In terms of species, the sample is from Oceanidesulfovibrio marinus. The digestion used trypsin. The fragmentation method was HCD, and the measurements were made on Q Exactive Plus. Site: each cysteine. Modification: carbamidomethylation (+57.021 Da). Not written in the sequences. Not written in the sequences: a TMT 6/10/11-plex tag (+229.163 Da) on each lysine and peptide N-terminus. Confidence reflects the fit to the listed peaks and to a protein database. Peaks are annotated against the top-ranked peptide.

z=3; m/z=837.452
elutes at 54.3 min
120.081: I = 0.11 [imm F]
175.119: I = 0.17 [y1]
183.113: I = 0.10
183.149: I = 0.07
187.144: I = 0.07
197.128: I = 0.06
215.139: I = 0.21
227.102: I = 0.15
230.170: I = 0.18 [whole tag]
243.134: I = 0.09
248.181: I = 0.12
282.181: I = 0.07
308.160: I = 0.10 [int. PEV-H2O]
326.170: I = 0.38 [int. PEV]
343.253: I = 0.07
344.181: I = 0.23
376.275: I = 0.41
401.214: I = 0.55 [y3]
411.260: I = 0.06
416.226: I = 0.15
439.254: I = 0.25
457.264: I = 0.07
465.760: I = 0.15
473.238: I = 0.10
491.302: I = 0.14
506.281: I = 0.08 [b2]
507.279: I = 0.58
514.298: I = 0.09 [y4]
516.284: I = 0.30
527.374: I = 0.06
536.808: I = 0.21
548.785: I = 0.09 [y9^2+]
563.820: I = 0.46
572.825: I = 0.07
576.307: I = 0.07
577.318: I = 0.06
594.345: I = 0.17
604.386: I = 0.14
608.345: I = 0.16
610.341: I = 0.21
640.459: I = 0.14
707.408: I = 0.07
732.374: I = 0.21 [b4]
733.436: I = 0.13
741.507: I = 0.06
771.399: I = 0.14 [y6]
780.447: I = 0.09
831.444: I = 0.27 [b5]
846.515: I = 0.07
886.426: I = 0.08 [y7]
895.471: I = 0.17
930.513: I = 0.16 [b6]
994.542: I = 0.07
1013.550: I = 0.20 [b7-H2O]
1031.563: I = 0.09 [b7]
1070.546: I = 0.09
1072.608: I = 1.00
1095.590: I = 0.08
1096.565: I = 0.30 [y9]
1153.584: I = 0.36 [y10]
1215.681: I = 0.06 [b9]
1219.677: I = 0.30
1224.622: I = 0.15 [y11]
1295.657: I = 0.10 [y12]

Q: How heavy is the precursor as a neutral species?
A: 2509.334 Da, where the mass equals 3 times (m/z − 1.00728).

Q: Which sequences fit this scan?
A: {"FEPEVVTLAAAGPLDQEIPER": 0.99}

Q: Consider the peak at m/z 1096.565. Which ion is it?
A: It is y9 at m/z 1096.565: the last 9 residues (PLDQEIPER), charge 1+.